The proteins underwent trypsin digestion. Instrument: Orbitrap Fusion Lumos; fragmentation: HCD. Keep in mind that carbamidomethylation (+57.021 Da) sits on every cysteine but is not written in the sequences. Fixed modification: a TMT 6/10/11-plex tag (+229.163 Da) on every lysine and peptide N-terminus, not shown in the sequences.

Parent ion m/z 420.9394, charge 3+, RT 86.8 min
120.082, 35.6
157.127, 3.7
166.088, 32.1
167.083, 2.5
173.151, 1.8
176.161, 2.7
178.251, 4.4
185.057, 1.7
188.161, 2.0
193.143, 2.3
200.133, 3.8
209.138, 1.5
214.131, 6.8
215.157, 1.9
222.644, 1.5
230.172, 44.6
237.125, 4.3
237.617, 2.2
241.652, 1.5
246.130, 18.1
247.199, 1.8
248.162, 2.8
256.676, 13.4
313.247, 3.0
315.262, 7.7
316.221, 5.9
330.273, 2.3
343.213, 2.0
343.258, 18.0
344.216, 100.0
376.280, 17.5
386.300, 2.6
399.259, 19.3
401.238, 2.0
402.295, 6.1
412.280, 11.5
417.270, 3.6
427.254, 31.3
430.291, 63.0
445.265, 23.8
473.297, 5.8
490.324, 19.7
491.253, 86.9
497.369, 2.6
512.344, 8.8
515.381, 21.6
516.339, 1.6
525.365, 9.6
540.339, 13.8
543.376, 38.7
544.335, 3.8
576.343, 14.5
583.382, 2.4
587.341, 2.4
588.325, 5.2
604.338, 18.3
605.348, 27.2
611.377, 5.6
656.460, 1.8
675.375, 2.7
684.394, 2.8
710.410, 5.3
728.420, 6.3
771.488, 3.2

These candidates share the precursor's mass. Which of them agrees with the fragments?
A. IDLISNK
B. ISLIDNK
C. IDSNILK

ISLIDNK, labeled B.

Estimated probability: 99%
Annotated peaks:
mz,ion
430.291,b2
230.172,whole tag
543.376,b3
605.348,y3
515.381,a3
490.324,y2
343.258,b1
376.280,y1
412.280,b2-H2O
525.365,b3-H2O
315.262,a1
402.295,a2
473.297,y2-NH3
588.325,y3-NH3
771.488,b5
587.341,y3-H2O
656.460,b4